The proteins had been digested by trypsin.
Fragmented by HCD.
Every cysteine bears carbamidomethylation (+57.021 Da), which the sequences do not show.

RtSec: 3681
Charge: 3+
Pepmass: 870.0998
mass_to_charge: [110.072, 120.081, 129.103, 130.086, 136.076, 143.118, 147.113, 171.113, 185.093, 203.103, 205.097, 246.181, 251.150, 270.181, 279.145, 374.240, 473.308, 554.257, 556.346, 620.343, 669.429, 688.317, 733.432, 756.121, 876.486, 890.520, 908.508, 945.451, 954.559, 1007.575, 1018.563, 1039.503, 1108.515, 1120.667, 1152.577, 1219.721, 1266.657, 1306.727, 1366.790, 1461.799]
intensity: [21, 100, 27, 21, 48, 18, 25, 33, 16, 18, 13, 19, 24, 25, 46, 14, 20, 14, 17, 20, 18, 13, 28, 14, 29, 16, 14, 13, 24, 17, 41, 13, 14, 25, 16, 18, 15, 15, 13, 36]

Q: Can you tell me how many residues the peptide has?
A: 22 residues long.

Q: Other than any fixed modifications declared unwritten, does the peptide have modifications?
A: The answer is yes: oxidation on M18.

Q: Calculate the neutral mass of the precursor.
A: The m/z less the proton mass (1.00728), all multiplied by 3, is 2607.278 Da.

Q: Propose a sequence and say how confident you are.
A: TTEQDLKEYFSTFGEVLM[Oxidation]VQVK, firm

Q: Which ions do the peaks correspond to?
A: imm. F 120.081; imm. Y 136.076; y9 1018.563; y6 733.432; y1-18 129.103; y1 147.113; y9-64 954.559; y1-17 130.086; y5 620.343; y4 473.308; y2 246.181; b2 203.103; y6-64 669.429; y5-64 556.346; b2-18 185.093; y3 374.240; b9 1108.515; b6 688.317; b8 945.451; internal FG 205.097
Apparently also in the isolation window: GMGGAFVLVLYDEIKK (2+, m/z 870.47): y7 908.508; y8 1007.575; y9 1120.667; y10 1219.721; y11 1366.790